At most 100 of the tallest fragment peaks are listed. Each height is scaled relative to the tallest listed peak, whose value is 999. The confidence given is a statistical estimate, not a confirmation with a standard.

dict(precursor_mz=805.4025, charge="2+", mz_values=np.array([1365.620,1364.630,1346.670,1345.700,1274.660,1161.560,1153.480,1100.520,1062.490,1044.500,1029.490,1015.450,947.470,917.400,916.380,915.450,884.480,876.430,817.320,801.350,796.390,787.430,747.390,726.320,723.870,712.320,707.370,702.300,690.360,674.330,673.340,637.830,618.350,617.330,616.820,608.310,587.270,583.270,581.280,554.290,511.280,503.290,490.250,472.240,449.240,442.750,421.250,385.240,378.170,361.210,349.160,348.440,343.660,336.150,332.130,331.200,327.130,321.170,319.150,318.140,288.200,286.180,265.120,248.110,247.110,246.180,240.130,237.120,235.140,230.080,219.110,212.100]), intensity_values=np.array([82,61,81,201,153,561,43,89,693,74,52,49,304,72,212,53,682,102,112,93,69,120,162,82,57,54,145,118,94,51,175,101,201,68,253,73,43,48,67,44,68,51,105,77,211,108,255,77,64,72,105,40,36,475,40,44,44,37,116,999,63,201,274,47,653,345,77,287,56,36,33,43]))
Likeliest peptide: YTALVDAEEKEDVK (99%)
Mods: none; Elemental formula: C70H112N16O27; Error: +1.3 ppm; Protein match: ATP synthase peripheral stalk subunit d, mitochondrial (Atp5pd, P31399); Species: Rattus norvegicus; Measured neutral mass: 1608.790 Da
Identified fragments:
* 237.120 = a_2
* 246.180 = y_2
* 247.110 = b_2-H2O
* 265.120 = b_2
* 318.140 = b_3-H2O
* 336.150 = b_3
* 361.210 = y_3
* 449.240 = b_4
* 472.240 = y_4-H2O
* 490.250 = y_4
* 581.280 = y_10^2+
* 618.350 = y_5
* 637.830 = y_11^2+
* 673.340 = y_12^2+
* 723.870 = y_13^2+
* 747.390 = y_6
* 796.390 = precursor-H2O^2+
* 876.430 = y_7
* 947.470 = y_8
* 1044.500 = y_9-H2O
* 1062.490 = y_9
* 1161.560 = y_10
* 1274.660 = y_11
* 1345.700 = y_12
* 1364.630 = b_12

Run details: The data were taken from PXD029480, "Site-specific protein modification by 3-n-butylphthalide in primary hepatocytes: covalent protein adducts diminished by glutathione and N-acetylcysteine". The biological material was derived from Rattus norvegicus. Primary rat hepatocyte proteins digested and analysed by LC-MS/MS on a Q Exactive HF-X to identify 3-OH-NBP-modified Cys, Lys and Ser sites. The peptides come from proteins digested with trypsin. The data come from Q Exactive HF-X.